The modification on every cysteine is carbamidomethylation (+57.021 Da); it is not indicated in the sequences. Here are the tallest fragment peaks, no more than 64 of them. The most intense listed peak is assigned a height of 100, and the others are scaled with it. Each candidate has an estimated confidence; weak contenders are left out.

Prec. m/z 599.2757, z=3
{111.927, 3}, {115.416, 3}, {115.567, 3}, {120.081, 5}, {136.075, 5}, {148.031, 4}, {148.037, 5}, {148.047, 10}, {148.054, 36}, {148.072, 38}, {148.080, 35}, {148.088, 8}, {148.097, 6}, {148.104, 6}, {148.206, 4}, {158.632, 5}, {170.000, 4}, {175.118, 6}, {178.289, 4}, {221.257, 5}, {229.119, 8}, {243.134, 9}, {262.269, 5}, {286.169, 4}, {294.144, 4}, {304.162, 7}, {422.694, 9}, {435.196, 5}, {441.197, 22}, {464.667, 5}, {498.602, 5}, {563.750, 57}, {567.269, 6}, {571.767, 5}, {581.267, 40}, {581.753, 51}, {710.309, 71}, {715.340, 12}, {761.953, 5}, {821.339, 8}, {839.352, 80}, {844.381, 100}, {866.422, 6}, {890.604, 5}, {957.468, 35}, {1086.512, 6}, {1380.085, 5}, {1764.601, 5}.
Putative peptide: VVHSYEELEENYT[+27.9949]R 90%
Modified residues: formylation on T13
Precursor error: -0.4 ppm
Matched intensity: 50%
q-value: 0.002
Source protein: Pyruvate carboxylase, mitochondrial (PC, P11498)
Residues: 206-219
Precursor neutral mass: 1794.805 Da
Order not fixed by the main ion series: V1-E6, N11-Y12
Assigned peaks: 844.381 b7 | 839.352 y6 | 710.309 y5 | 581.267 y4 | 957.468 b8 | 715.340 b6 | 422.694 b7(2+) | 243.134 int. EL | 821.339 y6-H2O | 304.162 y2 | 1086.512 b9 | 175.118 y1 | 136.075 imm(Y)

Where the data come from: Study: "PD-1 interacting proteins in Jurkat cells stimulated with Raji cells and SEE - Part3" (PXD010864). The sample is from Homo sapiens. The protein sample was treated with trypsin for digestion. What were the spectra measured on? Orbitrap Fusion Lumos. Fragment peaks have been charge-reduced to 1+ wherever their charge could be determined.